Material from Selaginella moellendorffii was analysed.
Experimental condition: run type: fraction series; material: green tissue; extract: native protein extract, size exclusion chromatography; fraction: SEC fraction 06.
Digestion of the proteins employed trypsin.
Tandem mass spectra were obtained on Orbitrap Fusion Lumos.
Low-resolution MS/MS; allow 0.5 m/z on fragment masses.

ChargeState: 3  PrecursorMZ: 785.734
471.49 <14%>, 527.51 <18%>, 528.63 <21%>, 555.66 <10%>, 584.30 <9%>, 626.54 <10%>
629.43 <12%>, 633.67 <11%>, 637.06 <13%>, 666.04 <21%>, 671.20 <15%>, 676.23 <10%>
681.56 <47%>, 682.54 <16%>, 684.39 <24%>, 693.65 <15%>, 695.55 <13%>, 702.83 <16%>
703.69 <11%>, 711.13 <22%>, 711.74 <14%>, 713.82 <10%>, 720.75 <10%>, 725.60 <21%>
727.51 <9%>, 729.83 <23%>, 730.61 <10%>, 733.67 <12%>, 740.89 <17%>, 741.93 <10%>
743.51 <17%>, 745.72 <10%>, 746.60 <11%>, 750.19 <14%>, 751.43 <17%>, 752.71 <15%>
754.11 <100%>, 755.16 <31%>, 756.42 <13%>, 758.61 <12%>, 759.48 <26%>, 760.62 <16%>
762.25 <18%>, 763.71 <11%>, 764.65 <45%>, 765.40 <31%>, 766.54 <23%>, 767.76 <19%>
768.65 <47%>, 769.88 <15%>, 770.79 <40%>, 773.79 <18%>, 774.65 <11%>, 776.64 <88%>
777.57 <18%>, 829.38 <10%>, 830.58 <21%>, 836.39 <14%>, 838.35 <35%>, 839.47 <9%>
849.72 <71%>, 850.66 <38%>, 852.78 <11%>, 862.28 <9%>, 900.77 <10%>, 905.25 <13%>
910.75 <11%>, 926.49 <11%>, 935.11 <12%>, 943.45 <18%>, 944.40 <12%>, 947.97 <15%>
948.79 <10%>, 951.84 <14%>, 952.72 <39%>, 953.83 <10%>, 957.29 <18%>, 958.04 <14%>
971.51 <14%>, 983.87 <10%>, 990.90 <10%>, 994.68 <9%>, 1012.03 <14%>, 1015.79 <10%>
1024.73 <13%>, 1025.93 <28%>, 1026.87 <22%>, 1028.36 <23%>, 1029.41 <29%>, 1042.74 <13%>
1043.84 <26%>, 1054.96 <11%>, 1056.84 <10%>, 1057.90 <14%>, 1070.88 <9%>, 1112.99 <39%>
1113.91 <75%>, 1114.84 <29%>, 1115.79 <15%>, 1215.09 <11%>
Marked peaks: y4 at 471.49, y11^2 at 629.43, y6 at 681.56, y6+i at 682.54, b6 at 751.43, y7 at 752.71, b12^2 at 754.11, y13^2 at 759.48, b14^2 or b7 at 838.35, y8 at 849.72, y8+i at 850.66, y16^2 at 910.75, y18^2 at 1057.90
Best hit: LQFFTNSLFM[Oxidation]NM[Oxidation]PAPLPVQK
How sure: very high
Modified residues: oxidation on M10 and oxidation on M12
Bonds covered: 9 of 19
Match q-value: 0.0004